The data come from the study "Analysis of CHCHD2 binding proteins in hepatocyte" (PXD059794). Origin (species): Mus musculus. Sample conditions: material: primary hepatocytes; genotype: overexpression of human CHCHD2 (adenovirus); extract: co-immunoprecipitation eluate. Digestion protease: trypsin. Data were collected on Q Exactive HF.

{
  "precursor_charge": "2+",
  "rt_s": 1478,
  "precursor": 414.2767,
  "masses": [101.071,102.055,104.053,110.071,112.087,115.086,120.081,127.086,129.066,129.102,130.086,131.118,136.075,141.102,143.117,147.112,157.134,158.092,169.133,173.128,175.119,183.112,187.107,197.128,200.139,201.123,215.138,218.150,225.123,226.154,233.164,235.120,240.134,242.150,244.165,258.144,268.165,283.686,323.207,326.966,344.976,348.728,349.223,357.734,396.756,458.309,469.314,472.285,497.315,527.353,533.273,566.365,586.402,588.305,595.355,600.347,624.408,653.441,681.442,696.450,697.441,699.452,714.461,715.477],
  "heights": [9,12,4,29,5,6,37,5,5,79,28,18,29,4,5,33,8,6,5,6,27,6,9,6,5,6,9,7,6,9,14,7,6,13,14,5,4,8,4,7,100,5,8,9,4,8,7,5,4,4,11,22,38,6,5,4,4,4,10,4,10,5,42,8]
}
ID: LQKVLAR
Estimated confidence: 0.80
Also possible: none
Annotation: {"101.07": "imm Q", "112.09": "imm R-NH3", "158.09": "y1-NH3", "175.12": "y1", "225.12": "b2-NH3", "226.15": "b4-H2O++", "242.15": "b2", "349.22": "y6-NH3++", "357.73": "y6++", "458.31": "y4", "469.31": "b4", "586.40": "y5", "697.44": "y6-NH3", "714.46": "y6"}